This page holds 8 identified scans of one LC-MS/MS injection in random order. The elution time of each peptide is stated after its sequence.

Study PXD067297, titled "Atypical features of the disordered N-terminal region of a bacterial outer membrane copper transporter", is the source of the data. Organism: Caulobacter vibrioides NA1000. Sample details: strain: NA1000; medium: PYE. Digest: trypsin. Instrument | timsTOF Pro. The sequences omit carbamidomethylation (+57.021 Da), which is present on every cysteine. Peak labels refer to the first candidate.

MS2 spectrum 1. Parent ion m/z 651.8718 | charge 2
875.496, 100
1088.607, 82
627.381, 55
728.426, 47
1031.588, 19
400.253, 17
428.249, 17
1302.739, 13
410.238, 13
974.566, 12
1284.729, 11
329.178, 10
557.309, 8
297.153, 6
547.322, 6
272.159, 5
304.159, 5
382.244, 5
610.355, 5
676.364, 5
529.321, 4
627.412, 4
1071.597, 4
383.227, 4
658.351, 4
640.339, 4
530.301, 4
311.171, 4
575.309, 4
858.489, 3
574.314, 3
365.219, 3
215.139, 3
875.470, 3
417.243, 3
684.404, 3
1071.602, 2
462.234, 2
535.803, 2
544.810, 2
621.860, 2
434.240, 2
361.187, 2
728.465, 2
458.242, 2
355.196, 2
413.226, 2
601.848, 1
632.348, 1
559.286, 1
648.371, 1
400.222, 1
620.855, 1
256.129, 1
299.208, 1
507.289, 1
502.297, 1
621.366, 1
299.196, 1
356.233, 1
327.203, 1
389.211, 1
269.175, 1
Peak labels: 304.159 -> y2, 417.243 -> y3, 627.381 -> y5, 728.426 -> y6, 875.496 -> y7, 974.566 -> y8, 1031.588 -> y9, 1088.607 -> y10, 544.810 -> y10^2, 215.139 -> b2, 272.159 -> b3, 329.178 -> b4, 428.249 -> b5, 575.309 -> b6, 676.364 -> b7, 400.222 -> y3-17, 610.355 -> y5-17, 507.289 -> y9-18^2, 535.803 -> y10-18^2, 311.171 -> b4-18, 410.238 -> b5-18, 557.309 -> b6-18, 658.351 -> b7-18, 400.253 -> a5, 547.322 -> a6, 648.371 -> a7, 1302.739 -> p, 327.203 -> int LGGV, 361.187 -> int GGVF
Potential peptides:
1) TLGGVFTPLIER	99%
Recorded at 48.9 min

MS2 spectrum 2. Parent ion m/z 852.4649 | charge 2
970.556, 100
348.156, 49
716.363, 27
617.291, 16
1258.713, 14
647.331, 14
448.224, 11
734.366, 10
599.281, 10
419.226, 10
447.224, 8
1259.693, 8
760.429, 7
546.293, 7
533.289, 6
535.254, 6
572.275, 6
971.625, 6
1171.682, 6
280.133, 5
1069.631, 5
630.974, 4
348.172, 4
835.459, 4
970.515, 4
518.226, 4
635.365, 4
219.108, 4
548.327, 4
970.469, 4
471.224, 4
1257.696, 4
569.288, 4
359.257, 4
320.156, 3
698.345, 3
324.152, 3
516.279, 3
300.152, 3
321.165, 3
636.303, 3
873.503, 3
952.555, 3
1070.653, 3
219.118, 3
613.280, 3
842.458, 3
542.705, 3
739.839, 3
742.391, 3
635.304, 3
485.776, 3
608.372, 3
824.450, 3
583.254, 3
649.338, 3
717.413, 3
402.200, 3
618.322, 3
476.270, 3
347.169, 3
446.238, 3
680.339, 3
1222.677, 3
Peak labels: 476.270 -> y4, 533.289 -> y5, 647.331 -> y6, 760.429 -> y7, 873.503 -> y8, 970.556 -> y9, 485.776 -> y9^2, 1069.631 -> y10, 1257.696 -> y12, 348.156 -> b3, 447.224 -> b4, 635.304 -> b6, 734.366 -> b7, 952.555 -> y9-18, 617.291 -> b6-18, 716.363 -> b7-18, 320.156 -> a3, 419.226 -> a4, 608.372 -> int PIINGL
Potential peptides:
1) FAQ[Deamidated]VSTVPIINGLTDK	98%
Recorded at 49.1 min

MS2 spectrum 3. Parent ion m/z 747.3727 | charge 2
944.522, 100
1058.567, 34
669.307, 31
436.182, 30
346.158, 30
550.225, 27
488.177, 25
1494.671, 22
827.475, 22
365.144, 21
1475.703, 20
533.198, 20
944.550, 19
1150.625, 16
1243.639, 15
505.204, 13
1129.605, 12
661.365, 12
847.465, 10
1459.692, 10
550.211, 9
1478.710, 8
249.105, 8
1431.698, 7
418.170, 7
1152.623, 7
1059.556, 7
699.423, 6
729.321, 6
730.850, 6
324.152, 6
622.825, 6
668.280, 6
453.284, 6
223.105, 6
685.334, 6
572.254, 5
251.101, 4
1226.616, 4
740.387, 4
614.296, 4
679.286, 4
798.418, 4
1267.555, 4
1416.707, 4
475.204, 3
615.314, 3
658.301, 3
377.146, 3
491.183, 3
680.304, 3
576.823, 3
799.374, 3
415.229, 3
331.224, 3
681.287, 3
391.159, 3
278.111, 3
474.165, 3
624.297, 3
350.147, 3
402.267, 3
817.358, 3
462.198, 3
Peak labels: 402.267 -> y4, 661.365 -> y6, 847.465 -> y8, 944.522 -> y9, 1058.567 -> y10, 1129.605 -> y11, 1243.639 -> y12, 251.101 -> b2, 365.144 -> b3, 436.182 -> b4, 550.225 -> b5, 415.229 -> y8-18^2, 1226.616 -> y12-17, 418.170 -> b4-18, 533.198 -> b5-17, 729.321 -> b7-17, 223.105 -> a2, 278.111 -> int YN, 614.296 -> int PVSMQA
Potential peptides:
1) SYNANPVSMQAALK	99%
Recorded at 29.9 min

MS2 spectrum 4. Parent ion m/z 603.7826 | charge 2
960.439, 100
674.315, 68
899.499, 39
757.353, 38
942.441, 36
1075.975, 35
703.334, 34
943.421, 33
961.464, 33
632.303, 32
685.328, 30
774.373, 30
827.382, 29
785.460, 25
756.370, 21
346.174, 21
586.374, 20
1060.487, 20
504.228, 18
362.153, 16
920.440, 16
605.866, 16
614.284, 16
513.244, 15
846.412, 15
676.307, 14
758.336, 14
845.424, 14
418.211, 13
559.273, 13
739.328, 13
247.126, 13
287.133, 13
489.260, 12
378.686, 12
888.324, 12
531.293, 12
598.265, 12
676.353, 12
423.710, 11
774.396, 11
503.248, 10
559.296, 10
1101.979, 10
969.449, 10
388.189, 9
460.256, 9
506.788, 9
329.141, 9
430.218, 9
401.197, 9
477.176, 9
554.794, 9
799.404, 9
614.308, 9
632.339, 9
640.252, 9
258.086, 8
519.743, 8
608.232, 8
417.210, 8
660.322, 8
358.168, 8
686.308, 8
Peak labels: 247.126 -> y2, 362.153 -> y3, 504.228 -> y5, 676.307 -> y7, 920.440 -> y9, 287.133 -> b3, 632.303 -> b6, 703.334 -> b7, 774.373 -> b8, 845.424 -> b9, 960.439 -> b10, 513.244 -> b5-18, 614.284 -> b6-18, 685.328 -> b7-18, 686.308 -> b7-17, 756.370 -> b8-18, 757.353 -> b8-17, 942.441 -> b10-18, 943.421 -> b10-17, 329.141 -> int AAAD, 346.174 -> int TPF, 417.210 -> int PFTA
Potential peptides:
1) ANTPFTAAADID	99%
Recorded at 35.7 min

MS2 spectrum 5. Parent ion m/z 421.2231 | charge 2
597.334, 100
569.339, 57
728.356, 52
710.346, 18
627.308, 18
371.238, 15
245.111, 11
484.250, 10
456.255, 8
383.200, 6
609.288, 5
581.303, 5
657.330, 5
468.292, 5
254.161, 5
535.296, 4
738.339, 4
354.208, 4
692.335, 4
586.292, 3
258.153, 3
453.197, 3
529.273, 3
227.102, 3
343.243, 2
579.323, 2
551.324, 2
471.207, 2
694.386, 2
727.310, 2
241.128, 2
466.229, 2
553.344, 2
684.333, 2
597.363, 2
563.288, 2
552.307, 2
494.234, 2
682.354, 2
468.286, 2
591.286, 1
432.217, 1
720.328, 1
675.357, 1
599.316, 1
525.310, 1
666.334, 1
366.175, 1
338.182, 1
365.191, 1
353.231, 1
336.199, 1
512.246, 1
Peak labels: 245.111 -> y2, 471.207 -> y4, 627.308 -> y5, 728.356 -> y6, 371.238 -> b3, 468.292 -> b4, 597.334 -> b5, 694.386 -> b6, 227.102 -> y2-18, 453.197 -> y4-18, 710.346 -> y6-18, 353.231 -> b3-18, 354.208 -> b3-17, 579.323 -> b5-18, 343.243 -> a3, 569.339 -> a5, 254.161 -> int RP, 258.153 -> int TR, 365.191 -> int RPE-18, 383.200 -> int RPE, 484.250 -> int TRPE
Potential peptides:
1) LTRPEPE	99%
Recorded at 16.1 min

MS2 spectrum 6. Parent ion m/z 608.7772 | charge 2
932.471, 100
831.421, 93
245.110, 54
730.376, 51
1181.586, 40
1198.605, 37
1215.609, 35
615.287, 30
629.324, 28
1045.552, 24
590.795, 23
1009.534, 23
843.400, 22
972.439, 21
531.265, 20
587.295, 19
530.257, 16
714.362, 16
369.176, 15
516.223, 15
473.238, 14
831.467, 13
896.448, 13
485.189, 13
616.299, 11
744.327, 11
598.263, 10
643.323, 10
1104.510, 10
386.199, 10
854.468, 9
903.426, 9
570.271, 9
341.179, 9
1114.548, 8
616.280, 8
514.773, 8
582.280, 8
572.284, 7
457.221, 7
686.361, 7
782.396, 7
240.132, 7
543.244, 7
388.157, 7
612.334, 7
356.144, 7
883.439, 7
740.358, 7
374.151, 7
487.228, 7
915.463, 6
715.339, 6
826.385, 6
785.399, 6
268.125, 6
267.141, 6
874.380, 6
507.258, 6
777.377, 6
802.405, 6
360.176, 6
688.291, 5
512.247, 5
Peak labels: 245.110 -> y2, 374.151 -> y3, 388.157 -> b4, 516.223 -> b5, 615.287 -> b6, 714.362 -> b7, 843.400 -> b8, 972.439 -> b9, 356.144 -> y3-18, 485.189 -> y4-18, 598.263 -> b6-17, 826.385 -> b8-17, 587.295 -> a6, 686.361 -> a7
Potential peptides:
1) ACGVQVVEEPE	99%
Recorded at 25.7 min

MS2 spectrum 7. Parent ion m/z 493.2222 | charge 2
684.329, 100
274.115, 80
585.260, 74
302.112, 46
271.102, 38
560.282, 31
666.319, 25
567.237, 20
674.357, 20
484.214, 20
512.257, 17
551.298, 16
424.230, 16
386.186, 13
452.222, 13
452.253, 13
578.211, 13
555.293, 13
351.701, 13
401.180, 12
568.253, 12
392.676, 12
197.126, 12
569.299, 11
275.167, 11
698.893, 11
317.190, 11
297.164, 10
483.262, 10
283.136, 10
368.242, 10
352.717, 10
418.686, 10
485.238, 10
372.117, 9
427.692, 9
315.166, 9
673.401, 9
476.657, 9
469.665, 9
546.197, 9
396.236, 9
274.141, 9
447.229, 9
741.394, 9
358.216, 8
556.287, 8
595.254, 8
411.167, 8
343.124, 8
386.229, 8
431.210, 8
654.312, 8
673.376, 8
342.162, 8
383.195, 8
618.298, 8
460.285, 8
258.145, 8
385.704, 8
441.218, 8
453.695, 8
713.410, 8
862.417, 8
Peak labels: 271.102 -> y2, 484.214 -> y4, 585.260 -> y5, 684.329 -> y6, 302.112 -> b2, 401.180 -> b3, 666.319 -> y6-18, 274.115 -> a2, 315.166 -> int VTN, 452.222 -> int TNVH
Potential peptides:
1) DWVTNVHD	95%
Recorded at 25.7 min

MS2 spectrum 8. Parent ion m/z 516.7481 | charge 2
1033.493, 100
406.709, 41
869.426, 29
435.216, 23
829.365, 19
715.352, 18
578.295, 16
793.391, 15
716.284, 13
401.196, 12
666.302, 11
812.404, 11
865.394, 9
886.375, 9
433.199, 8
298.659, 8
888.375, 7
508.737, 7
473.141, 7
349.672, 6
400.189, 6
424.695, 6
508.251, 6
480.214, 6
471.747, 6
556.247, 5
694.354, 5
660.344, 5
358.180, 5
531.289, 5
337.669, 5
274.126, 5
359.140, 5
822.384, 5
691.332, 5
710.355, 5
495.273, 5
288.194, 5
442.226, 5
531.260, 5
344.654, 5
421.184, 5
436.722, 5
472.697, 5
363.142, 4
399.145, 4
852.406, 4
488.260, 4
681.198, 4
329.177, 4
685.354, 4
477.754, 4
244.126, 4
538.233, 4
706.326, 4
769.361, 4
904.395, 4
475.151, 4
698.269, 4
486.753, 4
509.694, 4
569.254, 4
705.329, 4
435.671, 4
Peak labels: 578.295 -> y5, 715.352 -> y6, 358.180 -> y6^2, 812.404 -> y7, 406.709 -> y7^2, 869.426 -> y8, 435.216 -> y8^2, 556.247 -> b5, 716.284 -> b6, 829.365 -> b7, 886.375 -> b8, 852.406 -> y8-17, 538.233 -> b5-18, 698.269 -> b6-18, 399.145 -> int HTC, 666.302 -> int PHTCIG
Potential peptides:
1) YGPHTCIGK	99%
Recorded at 16.2 min